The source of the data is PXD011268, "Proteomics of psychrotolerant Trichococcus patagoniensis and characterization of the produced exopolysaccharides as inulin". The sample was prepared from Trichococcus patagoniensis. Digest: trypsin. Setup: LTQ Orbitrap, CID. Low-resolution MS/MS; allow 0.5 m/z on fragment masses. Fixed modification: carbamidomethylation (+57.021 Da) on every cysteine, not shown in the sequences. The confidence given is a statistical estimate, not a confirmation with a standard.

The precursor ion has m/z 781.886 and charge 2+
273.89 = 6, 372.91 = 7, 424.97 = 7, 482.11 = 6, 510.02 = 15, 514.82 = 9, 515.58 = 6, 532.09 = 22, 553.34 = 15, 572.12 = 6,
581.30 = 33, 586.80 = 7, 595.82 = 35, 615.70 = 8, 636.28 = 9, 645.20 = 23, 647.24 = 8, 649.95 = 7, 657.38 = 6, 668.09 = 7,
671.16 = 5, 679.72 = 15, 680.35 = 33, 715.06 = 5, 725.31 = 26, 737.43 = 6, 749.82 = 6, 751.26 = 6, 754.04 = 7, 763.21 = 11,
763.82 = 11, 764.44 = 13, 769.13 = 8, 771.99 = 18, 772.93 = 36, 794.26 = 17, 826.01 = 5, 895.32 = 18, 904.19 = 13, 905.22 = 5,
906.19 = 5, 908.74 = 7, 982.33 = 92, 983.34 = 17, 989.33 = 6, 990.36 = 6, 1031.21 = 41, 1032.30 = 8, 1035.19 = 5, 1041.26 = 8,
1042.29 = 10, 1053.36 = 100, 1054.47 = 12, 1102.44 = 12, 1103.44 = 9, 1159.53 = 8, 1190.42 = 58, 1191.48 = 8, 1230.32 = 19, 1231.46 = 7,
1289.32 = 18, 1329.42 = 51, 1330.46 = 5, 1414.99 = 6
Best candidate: LCVHASTFDQAVSK
Probability correct: 99%
Lower-ranked matches: none in contention
Modified residues: only the fixed ones | Elemental formula: C67H107N19O22S | Theoretical neutral mass: 1561.7559 Da | Intensity explained: 69% | Protein match: Pyruvate carboxylase (C8U37_10548, A0A2T5IMW3) | Position in protein: 394-407 | Order not fixed by the main ion series: Q10-A11, S13-K14
Fragment assignments:
* 273.89 = b2
* 372.91 = b3
* 482.11 = a4
* 510.02 = b4
* 532.09 = y5
* 581.30 = b5
* 595.82 = y11++
* 615.70 = b11++
* 636.28 = y12-H2O++
* 645.20 = y12++
* 647.24 = y6
* 668.09 = b6
* 725.31 = y13++
* 751.26 = b7-H2O
* 769.13 = b7
* 772.93 = parent-H2O++
* 794.26 = y7
* 895.32 = y8
* 982.33 = y9
* 983.34 = y9 isotope
* 1031.21 = b9
* 1032.30 = b9 isotope
* 1053.36 = y10
* 1054.47 = y10 isotope
* 1190.42 = y11
* 1191.48 = y11 isotope
* 1230.32 = b11
* 1231.46 = b11 isotope
* 1329.42 = b12
* 1330.46 = b12 isotope